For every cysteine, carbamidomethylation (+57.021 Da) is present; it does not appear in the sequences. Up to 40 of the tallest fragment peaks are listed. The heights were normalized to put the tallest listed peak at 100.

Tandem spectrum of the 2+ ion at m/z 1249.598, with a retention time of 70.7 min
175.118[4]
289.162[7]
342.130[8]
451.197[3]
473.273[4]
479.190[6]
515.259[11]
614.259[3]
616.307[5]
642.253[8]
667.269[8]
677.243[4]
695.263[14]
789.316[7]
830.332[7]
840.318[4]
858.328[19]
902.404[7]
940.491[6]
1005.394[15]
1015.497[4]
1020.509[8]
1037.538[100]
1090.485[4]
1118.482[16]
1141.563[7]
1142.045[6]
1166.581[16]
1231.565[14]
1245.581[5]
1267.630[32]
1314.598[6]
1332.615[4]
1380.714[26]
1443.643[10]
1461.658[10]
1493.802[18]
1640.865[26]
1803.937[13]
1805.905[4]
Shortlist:
- SEPEDHYFLLTEPPLNTPENR (confidence 99%)
Explained intensity: 90%
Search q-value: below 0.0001
Source protein: Actin-related protein 3 (DPMN_061012, A0A9D4C722)
Protein positions: 103-123
Protein's organism: Dreissena polymorpha
Stretches of unproven order: S1-E2, P3-H6, P14-N16, P18-E19
Matched peaks:
175.118[4] [y1]
289.162[7] [y2]
342.130[8] [internal PED]
451.197[3] [unassigned]
473.273[4] [unassigned]
479.190[6] [internal PEDH]
515.259[11] [y4]
614.259[3] [unassigned]
616.307[5] [y5]
642.253[8] [internal PEDHY]
667.269[8] [a6]
677.243[4] [unassigned]
695.263[14] [b6]
789.316[7] [unassigned]
830.332[7] [a7]
840.318[4] [b7-H2O]
858.328[19] [b7]
902.404[7] [unassigned]
940.491[6] [y8]
1005.394[15] [b8]
1015.497[4] [unassigned]
1020.509[8] [y9-NH3]
1037.538[100] [y9]
1090.485[4] [a9]
1118.482[16] [b9]
1141.563[7] [y19(2+)]
1142.045[6] [unassigned]
1166.581[16] [y10]
1231.565[14] [b10]
1245.581[5] [unassigned]
1267.630[32] [y11]
1314.598[6] [b11-H2O]
1332.615[4] [b11]
1380.714[26] [y12]
1443.643[10] [b12-H2O]
1461.658[10] [b12]
1493.802[18] [y13]
1640.865[26] [y14]
1803.937[13] [y15]
1805.905[4] [unassigned]

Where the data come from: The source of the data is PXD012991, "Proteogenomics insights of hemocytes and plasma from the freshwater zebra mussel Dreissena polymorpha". The specimen is from Dreissena polymorpha. The protein sample was treated with trypsin for digestion. For these measurements the instrument was Q Exactive.